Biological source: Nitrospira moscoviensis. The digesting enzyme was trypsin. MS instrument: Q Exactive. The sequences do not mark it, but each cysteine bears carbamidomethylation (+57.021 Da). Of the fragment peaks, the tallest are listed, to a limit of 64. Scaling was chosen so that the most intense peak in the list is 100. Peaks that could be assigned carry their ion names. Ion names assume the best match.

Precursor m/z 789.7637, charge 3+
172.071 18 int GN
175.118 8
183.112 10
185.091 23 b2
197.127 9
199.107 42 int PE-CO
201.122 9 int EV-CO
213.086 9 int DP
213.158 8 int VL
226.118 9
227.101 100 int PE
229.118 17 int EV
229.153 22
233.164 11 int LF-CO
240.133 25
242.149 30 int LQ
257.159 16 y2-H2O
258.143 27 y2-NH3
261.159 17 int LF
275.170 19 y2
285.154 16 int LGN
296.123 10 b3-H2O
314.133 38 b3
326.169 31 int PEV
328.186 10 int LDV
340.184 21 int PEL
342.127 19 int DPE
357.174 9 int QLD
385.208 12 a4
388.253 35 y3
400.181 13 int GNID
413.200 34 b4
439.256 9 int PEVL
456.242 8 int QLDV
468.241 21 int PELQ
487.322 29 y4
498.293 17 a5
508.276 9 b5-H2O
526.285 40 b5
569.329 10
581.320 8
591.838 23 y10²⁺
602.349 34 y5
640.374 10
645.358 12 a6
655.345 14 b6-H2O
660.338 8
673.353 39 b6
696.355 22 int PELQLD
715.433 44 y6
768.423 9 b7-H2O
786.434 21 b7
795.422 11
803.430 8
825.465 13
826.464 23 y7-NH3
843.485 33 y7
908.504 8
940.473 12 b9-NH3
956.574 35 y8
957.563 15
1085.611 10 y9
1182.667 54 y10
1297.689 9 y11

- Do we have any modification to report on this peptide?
  No reportable modification.

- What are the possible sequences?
  SPEVLFLGNIDPELQLDVLQK
Probability correct: 99%

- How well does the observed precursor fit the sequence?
  The m/z should be 789.7651 in theory, so the error is -1.7 ppm.

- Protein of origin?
  Putative Carbohydrate/purine kinase, PfkB family (NITMOv2_3689, A0A0K2GGL4), residues 115 to 135.

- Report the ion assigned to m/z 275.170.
  Peak at m/z 275.170, assigned y2: the last 2 residues (QK), charge 1+.

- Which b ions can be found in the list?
  b2, b3, b4, b5, b6 and b7.